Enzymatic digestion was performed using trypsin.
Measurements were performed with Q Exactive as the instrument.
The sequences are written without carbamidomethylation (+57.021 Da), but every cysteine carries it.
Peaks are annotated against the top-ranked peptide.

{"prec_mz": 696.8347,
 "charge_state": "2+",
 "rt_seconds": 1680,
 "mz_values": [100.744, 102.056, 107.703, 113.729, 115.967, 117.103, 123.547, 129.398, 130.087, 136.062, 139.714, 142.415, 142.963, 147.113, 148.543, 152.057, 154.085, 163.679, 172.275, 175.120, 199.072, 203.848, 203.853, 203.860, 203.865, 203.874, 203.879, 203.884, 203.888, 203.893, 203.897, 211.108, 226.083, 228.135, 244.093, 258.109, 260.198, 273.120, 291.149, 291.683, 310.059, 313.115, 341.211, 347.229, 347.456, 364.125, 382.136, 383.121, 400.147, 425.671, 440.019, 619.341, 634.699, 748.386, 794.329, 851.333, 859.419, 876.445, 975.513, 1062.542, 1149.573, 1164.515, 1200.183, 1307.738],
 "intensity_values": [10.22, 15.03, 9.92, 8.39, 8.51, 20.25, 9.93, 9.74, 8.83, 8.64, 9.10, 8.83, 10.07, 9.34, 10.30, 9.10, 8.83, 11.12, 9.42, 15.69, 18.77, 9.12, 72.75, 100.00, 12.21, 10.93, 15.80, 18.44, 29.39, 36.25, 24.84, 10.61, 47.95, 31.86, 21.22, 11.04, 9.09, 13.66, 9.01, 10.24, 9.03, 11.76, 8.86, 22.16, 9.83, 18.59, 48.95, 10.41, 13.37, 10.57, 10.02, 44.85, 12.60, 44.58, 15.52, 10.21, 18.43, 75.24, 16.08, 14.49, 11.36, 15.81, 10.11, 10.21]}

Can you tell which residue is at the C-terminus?
Lysine, K.

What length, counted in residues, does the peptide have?
Its length is 13 residues.

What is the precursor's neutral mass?
First m/z − 1.00728, then × 2: 1391.655 Da.

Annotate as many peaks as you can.
102.056 a1, 130.087 y1-NH3, 147.113 y1, 226.083 b2-H2O, 244.093 b2, 260.198 y2, 273.120 int. SNA, 313.115 b3-H2O, 347.229 y3, 400.147 b4-H2O, 619.341 y6, 748.386 y7, 859.419 y8-NH3, 876.445 y8, 975.513 y9, 1062.542 y10, 1149.573 y11

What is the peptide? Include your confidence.
ENSSVQESNASIK
Posterior probability: 99%

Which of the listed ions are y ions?
y1, y2, y3, y6, y7, y8, y9, y10 and y11.